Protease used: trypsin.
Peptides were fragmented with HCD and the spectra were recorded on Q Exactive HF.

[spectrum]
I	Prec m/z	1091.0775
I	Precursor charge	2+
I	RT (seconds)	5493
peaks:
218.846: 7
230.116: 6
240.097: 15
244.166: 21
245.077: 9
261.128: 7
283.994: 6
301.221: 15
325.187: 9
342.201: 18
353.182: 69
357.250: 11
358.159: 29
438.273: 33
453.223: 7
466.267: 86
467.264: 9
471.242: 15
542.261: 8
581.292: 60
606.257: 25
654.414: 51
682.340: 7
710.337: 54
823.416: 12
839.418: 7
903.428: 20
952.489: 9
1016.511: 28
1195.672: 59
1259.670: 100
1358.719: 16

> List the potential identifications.
(pyro)-QQLIDELVPVM(ox)FDPTVLPK
Est. probability: 0.99

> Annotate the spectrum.
b2 = 240.10 | y2 = 244.17 | internal DE = 245.08 | a3 = 325.19 | internal LID = 342.20 | b3 = 353.18 | y3 = 357.25 | internal IDE = 358.16 | a4 = 438.27 | b4 = 466.27 | internal LIDE = 471.24 | b5 = 581.29 | internal PVM(ox)FD = 606.26 | y6 = 654.41 | a6 = 682.34 | b6 = 710.34 | b7 = 823.42 | y11-CH4SO = 1195.67 | y11 = 1259.67 | y12 = 1358.72

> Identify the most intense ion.
The peak at m/z 1259.670 is assigned to y11, which represents the last 11 residues (PVMFDPTVLPK), charge 1+.

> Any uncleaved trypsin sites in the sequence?
None.

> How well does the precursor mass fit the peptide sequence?
The calculated value is m/z 1091.0792, and the resulting error is -1.6 ppm.